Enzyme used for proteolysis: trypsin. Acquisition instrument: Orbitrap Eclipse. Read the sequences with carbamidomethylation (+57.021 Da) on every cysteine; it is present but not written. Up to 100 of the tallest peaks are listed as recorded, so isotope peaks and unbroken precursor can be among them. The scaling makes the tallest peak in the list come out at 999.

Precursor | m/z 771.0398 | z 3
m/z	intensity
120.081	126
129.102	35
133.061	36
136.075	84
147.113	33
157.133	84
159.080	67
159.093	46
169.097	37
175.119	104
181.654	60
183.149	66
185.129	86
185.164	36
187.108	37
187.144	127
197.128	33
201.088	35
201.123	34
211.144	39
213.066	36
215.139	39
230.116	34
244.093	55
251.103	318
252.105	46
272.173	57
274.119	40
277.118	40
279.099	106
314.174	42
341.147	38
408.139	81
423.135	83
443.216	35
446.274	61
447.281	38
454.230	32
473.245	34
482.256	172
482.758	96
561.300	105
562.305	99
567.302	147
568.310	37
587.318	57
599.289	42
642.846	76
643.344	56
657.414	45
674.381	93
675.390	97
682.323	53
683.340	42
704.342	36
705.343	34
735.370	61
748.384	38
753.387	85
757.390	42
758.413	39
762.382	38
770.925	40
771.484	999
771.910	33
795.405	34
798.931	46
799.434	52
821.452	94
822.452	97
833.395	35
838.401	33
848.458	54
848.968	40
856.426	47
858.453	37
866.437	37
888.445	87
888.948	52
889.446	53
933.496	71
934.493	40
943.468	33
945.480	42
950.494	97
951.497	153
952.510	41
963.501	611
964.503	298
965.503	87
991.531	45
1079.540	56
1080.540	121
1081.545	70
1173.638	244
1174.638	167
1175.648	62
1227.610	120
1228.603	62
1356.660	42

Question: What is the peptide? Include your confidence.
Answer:
1) DYETSWLDQPIPALDGHTPR (almost certain)

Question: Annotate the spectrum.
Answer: 136.075 immonium Y, 159.093 immonium W, 175.119 y1, 251.103 a2, 252.105 a2 M+1, 272.173 y2, 279.099 b2, 341.147 internal DQP, 408.139 b3, 454.230 internal LDQP, 473.245 y9-18^2+, 482.256 y9^2+, 482.758 y9^2+ M+1, 567.302 y5, 568.310 y5 M+1, 587.318 y11^2+, 642.846 y12-17^2+, 643.344 y12-17^2+ M+1, 682.323 y6, 795.405 y7, 858.453 y15^2+, 866.437 y8, 943.468 y17-18^2+, 945.480 y9-18, 963.501 y9, 964.503 y9 M+1, 965.503 y9 M+2, 1173.638 y11, 1174.638 y11 M+1, 1175.648 y11 M+2